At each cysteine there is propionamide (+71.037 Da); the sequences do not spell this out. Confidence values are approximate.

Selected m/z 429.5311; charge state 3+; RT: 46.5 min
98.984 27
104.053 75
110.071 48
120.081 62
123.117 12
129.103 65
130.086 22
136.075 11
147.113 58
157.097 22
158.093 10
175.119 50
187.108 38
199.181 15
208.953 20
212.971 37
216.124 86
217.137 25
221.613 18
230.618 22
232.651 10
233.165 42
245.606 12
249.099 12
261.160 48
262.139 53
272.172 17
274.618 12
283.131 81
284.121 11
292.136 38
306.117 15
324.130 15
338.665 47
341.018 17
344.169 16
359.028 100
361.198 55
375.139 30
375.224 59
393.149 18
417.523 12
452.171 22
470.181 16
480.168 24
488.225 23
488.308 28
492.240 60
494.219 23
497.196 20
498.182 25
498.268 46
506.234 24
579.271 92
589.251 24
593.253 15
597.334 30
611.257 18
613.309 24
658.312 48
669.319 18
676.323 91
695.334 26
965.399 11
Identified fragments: [(175.119, "y1 +R"), (361.198, "y2 +W"), (492.240, "y3 +M"), (579.271, "y4 +S"), (676.323, "y5 +P"), (338.665, "y5^2"), (324.130, "b3 +EGH"), (498.182, "b4 +C"), (611.257, "b5 +I"), (158.093, "y1-17"), (344.169, "y2-17"), (658.312, "y5-18"), (306.117, "b3-18"), (480.168, "b4-18"), (593.253, "b5-18"), (470.181, "a4"), (104.053, "immonium M"), (110.071, "immonium H")]
Suggested sequence: EGHCIPSMWR 99%
Monoisotopic mass: 1285.5696 Da
Precursor error: +1.5 ppm
Bonds covered: 7 of 9
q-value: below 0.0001
Order taken from the database: E1-H3

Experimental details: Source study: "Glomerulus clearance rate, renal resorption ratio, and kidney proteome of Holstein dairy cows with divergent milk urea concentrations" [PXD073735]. This sample is of Bos taurus origin. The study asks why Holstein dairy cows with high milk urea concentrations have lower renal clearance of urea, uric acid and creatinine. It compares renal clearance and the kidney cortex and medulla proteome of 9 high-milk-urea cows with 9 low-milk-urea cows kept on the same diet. Sample details: strain: German Holstein; material: kidney cortex and medulla; medium: total mixed ration, 15% crude protein. Digestion protease: trypsin. The instrument used was Q Exactive HF.